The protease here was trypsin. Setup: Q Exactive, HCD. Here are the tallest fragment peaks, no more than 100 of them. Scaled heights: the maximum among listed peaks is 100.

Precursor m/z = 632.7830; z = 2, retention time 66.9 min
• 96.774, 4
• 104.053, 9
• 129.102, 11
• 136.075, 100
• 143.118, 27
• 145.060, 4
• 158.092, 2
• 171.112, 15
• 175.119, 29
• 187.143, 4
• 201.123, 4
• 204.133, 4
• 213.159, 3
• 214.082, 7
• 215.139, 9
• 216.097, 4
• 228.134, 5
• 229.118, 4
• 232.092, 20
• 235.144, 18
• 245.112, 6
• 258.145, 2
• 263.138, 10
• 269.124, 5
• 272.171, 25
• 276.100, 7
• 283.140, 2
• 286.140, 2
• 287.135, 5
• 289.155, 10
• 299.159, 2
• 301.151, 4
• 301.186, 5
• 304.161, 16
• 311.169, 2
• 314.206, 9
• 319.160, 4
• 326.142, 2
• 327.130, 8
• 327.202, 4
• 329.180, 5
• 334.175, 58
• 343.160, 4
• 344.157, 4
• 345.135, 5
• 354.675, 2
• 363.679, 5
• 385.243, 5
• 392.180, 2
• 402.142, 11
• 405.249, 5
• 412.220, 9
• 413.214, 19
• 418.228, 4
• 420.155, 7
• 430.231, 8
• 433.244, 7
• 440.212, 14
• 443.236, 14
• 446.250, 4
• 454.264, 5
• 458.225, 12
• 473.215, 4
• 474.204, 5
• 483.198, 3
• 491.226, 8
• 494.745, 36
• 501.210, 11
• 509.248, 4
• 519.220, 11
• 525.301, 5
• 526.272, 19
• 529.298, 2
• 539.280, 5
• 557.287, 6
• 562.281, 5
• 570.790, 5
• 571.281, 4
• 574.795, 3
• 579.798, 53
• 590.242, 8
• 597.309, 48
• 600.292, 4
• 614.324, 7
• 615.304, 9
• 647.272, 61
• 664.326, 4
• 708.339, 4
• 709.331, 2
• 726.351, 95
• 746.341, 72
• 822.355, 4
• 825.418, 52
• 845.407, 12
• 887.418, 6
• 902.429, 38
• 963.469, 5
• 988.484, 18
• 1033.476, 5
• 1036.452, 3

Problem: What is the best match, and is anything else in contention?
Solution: SGSMGVVGGNDER
Posterior probability: 99%

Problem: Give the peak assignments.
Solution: 104.053 = Imm-M, 145.060 = b(2), 158.092 = y(1)-NH3, 175.119 = y(1), 214.082 = b(3)-H2O, 232.092 = b(3), 276.100 = GSM internal, 287.135 = y(2)-NH3, 304.161 = y(2), 402.142 = b(5)-H2O, 420.155 = b(5), 491.226 = a(6), 501.210 = b(6)-H2O, 519.220 = b(6), 647.272 = y(6), 746.341 = y(7), 845.407 = y(8), 902.429 = y(9), 1033.476 = y(10)